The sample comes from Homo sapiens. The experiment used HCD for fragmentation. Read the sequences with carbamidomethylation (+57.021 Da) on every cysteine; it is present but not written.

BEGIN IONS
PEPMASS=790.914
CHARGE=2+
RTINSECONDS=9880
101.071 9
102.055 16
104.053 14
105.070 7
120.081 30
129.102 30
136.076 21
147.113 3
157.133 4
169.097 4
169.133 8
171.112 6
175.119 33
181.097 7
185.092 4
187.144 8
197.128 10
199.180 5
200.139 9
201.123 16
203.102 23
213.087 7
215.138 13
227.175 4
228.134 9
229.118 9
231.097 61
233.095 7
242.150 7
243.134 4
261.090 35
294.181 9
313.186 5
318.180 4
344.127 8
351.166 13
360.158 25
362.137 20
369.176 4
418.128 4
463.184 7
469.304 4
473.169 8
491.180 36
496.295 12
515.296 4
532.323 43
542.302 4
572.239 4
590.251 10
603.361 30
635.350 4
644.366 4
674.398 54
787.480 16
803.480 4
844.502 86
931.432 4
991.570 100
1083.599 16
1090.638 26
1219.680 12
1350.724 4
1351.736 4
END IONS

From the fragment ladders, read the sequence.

The precursor ion (m/z 790.914, charge 2+) has a neutral mass of 1579.813 Da.

From the C-terminus, the y series, with water plus one proton (19.018) as its origin:
y1 175.119: +156.101 = R
y? 532.323: +357.204 = residues not identified by this step
y? 603.361: +71.038 = A
y? 674.398: +71.037 = A
y? 787.480: +113.082 = L/I
y? 844.502: +57.022 = G
y? 991.570: +147.068 = F
y? 1090.638: +99.068 = V
y? 1219.680: +129.042 = E
y? 1350.724: +131.044 = M
Intact peptide (MH+) less the final y ion: 230.10 = a gap consistent with E + T, or M + V

b-ion ladder, read starting at the N-terminus, from a single proton (1.007):
b2 231.097: +230.090 = a gap consistent with E + T, or M + V
b3 362.137: +131.040 = M
b4 491.180: +129.043 = E
b5 590.251: +99.071 = V

From these steps alone: <gap 230.090>MEVFGLAA<gap 357.204>R. Leu and Ile weigh the same, so both are written L.

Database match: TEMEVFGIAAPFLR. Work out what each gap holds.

TE weighs 230.090, for the gap of 230.090.
PFL weighs 357.205, for the gap of 357.204.
Total: 1579.807 Da calculated, 1579.813 Da from the precursor.

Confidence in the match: 0.99
Labelled peaks: y9 = 991.57, y8 = 844.50, b2 = 231.10, y6 = 674.40, y4 = 532.32, b4 = 491.18, int EM = 261.09, y1 = 175.12, y5 = 603.36, immonium F = 120.08, y10 = 1090.64, int MEV = 360.16, a2 = 203.10, b3 = 362.14, immonium E = 102.06, int EV-CO = 201.12, y7 = 787.48, immonium M = 104.05, y11 = 1219.68, b5 = 590.25, int EV = 229.12, b4-H2O = 473.17, b3-H2O = 344.13, a4 = 463.18, int GIA = 242.15, int EM-CO = 233.10, b2-H2O = 213.09, int GI = 171.11, int GIAA = 313.19, y12 M+1 = 1351.74, int FGI = 318.18, y12 = 1350.72, y4-NH3 = 515.30, int AP = 169.10, b5-H2O = 572.24